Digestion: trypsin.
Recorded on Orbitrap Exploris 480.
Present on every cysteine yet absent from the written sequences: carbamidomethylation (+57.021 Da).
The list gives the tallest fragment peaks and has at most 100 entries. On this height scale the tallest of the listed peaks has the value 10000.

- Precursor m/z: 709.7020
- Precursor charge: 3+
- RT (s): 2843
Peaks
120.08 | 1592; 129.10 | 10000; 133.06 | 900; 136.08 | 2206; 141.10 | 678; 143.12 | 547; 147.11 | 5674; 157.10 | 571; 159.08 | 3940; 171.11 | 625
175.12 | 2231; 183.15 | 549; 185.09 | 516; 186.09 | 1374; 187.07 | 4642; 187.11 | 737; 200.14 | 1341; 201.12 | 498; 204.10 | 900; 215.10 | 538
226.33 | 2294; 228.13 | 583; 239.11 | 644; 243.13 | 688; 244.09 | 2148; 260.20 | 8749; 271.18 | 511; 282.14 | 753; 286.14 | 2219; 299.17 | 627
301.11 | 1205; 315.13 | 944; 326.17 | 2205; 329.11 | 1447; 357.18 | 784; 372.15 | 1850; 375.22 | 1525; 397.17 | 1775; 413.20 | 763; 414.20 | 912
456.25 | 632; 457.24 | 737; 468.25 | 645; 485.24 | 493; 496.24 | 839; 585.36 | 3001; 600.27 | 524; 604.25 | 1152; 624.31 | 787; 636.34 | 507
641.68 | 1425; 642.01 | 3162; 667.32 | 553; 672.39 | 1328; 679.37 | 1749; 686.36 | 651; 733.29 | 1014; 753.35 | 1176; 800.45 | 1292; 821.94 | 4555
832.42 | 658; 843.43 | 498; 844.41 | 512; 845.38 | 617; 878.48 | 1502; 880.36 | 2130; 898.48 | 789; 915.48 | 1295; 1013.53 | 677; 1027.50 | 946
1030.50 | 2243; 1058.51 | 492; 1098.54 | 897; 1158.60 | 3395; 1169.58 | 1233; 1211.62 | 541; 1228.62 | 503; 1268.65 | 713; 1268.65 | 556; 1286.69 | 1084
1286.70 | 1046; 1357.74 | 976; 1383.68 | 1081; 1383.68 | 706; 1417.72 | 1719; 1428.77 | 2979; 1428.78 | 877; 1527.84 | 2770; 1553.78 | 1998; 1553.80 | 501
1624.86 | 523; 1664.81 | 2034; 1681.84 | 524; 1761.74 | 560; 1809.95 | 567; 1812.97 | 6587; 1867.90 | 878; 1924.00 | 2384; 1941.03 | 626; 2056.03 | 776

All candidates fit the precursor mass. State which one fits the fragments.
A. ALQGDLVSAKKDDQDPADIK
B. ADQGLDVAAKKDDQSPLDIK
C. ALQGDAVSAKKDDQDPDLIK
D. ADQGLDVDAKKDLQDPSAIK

Chosen: B (ADQGLDVAAKKDDQSPLDIK).

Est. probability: 99%
Fragment annotation:
129.10: y1-H2O+
260.20: y2+
1812.97: y17+
147.11: y1+
187.07: b2+
821.94: y15++
159.08: a2+
1158.60: y10+
585.36: y5+
1428.77: y13+
1527.84: y14+
1924.00: y18-NH3+
1030.50: y9+
286.14: int(GLD)
326.17: int(PLD)
244.09: int(DQ)
372.15: b4+
679.37: y12++
375.22: y3+
878.48: y16++
186.09: int(QG)
200.14: int(AK)
672.39: y6+
915.48: y8+
800.45: y7+
301.11: int(DQG)
1286.70: y11+
1357.74: y12+
315.13: b3+
414.20: int(DQGL)
1867.90: b18+
898.48: y17-NH3++
357.18: int(DVAA)
413.20: int(SPLD)
187.11: int(DV-CO)
457.24: a5+
299.17: int(QGL)
1941.03: y18+
171.11: int(GL)
157.10: int(SP-CO)
143.12: int(GL-CO)
215.10: int(DV)
600.27: b6+
1624.86: y15-H2O+
185.09: int(SP)
271.18: int(AAK)
485.24: b5+